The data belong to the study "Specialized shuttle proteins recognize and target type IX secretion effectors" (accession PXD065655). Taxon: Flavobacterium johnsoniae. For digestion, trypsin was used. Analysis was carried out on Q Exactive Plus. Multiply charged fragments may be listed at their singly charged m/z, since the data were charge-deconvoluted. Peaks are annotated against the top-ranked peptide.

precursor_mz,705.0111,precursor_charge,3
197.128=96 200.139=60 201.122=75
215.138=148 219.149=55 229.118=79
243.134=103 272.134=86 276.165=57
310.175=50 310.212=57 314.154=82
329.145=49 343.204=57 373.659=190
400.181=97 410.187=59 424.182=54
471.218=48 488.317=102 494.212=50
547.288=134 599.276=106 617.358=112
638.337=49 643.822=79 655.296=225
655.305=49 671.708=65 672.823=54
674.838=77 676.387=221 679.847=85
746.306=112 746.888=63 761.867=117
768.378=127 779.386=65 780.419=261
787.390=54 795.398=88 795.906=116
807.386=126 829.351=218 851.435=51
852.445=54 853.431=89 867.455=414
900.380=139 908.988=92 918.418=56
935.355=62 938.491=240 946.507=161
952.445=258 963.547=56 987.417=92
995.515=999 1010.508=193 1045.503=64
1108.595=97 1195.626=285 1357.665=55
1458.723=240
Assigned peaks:
197.128  int(LT-H2O)
201.122  int(SL)
215.138  int(LT)
229.118  int(EV)
276.165  y2
329.145  b3
400.181  b4
471.218  b5
488.317  y4
599.276  b6
617.358  y5
746.306  b7
780.419  y6
829.351  b8-H2O
867.455  y7
900.380  b9-H2O
938.491  y8
987.417  b10-H2O
995.515  y9
1108.595  y10
1195.626  y11
Proposed peptide: VGD[+57.0215]AAQM[+15.9949]TASLGASYEVLTR
ID confidence: tentative
Other contenders: [+57.0215]-VGDAAQM[+15.9949]TASLGASYEVLTR [doubtful]